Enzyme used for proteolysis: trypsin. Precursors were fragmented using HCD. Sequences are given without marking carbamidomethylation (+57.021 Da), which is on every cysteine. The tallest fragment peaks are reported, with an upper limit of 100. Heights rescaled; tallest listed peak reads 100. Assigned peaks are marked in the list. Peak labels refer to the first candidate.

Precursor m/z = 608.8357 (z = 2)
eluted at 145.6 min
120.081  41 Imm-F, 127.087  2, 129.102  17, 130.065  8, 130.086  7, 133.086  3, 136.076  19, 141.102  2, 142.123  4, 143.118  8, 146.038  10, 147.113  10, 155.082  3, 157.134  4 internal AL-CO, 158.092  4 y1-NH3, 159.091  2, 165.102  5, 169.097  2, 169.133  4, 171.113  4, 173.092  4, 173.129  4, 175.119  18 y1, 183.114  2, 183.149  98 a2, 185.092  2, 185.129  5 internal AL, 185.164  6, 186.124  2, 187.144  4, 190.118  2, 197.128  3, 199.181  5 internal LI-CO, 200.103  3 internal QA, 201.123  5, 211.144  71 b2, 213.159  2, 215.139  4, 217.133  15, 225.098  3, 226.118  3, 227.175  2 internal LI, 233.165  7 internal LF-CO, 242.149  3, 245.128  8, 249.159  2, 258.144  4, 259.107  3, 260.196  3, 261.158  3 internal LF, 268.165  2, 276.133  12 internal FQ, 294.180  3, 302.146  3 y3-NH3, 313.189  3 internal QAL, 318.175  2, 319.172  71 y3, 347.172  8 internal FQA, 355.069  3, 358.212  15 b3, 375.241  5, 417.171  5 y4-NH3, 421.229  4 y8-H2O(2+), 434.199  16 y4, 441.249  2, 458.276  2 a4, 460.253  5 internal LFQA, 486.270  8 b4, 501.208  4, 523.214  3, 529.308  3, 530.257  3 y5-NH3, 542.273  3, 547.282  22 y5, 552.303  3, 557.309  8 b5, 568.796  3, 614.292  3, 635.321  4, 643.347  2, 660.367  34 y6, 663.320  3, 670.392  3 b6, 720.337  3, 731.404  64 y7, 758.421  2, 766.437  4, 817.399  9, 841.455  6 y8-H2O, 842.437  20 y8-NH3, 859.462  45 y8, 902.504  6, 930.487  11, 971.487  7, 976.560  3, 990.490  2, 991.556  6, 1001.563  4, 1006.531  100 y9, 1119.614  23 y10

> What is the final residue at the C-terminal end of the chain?
Arginine, written R.

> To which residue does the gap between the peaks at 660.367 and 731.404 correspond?
Gap of 71.037 observed, consistent with residue mass 71.037 for alanine (A).

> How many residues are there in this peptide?
It has 11 residues.

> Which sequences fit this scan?
PLFQALIDGSR (very high)

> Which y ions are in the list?
y1, y3, y4, y5, y6, y7, y8, y9 and y10.